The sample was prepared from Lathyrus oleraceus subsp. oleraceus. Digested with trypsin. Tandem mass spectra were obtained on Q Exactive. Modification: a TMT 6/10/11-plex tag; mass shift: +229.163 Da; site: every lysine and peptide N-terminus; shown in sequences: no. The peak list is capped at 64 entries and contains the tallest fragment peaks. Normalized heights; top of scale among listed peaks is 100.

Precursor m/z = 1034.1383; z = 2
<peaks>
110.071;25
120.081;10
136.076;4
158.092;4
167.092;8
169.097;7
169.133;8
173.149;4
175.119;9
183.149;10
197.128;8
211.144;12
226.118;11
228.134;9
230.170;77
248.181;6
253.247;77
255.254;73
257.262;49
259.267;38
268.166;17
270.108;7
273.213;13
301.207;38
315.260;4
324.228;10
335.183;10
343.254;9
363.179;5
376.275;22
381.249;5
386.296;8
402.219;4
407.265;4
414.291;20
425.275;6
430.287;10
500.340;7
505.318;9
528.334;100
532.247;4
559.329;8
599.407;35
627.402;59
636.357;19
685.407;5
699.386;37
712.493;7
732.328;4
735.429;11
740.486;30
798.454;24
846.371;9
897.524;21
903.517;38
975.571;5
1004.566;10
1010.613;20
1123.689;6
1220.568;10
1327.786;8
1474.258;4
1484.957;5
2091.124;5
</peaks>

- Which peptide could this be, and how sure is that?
  AINVIPLLTPAVMEK
Confidence: near certain

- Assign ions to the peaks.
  [(230.170, "tag ion"), (268.166, "PAV internal"), (273.213, "a1"), (301.207, "b1"), (324.228, "IPL internal"), (376.275, "y1"), (386.296, "a2"), (414.291, "b2"), (425.275, "PLLT internal"), (500.340, "a3"), (505.318, "y2"), (528.334, "b3"), (559.329, "y8^2"), (599.407, "a4"), (627.402, "b4"), (636.357, "y3"), (712.493, "a5"), (735.429, "y4"), (740.486, "b5"), (903.517, "y6"), (1004.566, "y7"), (1327.786, "y10")]

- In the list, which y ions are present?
  y1, y2, y3, y4, y6, y7, y8 and y10.

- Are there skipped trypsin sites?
  None present.

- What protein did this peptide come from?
  Probable voltage-gated potassium channel subunit beta (KIW84_061311, A0A9D4W4P0, Pisum sativum), residues 298 to 312.